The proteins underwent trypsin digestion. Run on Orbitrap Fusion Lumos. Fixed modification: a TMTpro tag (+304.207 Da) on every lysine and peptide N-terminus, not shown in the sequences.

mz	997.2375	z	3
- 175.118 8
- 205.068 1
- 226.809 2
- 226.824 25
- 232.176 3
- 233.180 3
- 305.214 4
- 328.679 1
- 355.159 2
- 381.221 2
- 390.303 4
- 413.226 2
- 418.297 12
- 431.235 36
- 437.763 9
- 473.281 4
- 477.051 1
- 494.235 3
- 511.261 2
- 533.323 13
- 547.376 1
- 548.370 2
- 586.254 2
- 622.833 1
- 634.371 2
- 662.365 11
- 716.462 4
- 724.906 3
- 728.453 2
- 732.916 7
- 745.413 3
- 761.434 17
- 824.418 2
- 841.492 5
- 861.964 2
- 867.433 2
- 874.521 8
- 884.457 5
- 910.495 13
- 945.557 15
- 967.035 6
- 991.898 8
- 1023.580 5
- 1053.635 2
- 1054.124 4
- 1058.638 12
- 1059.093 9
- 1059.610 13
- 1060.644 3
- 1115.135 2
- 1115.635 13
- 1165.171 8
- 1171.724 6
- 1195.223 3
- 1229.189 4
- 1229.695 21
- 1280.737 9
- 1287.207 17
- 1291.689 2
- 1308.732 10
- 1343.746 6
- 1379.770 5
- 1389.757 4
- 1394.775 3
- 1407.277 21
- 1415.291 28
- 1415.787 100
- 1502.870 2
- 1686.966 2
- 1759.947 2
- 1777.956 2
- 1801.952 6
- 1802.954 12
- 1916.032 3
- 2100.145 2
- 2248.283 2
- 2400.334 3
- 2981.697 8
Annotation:
175.118,y1 +R
431.235,y3 +QQ
884.457,y8
1308.732,y12
732.916,y13^2 +R
1115.135,y21^2
1229.189,y23^2 +EV
418.297,b1 +L
533.323,b2 +D
662.365,b3 +E
761.434,b4 +V
874.521,b5 +I
945.557,b6 +A
1058.638,b7 +L
1171.724,b8 +L
841.492,b13^2
413.226,y3-18
586.254,y5-17
867.433,y8-17
1291.689,y12-17
1801.952,y17-17
390.303,a1
634.371,a3
355.159,internal PGAE
511.261,internal PGAER
305.214,whole tag
1802.954,y17-17+i
Interpretation: LDEVIALLPGAERPTILPLAGDQQR
Posterior probability: 99%
Modifications: only the fixed ones | Chemical formula: C127[13C]7H226N34[15N]2O40 | Calculated monoisotopic mass: 2988.6933 Da | Mass error: -0.9 ppm | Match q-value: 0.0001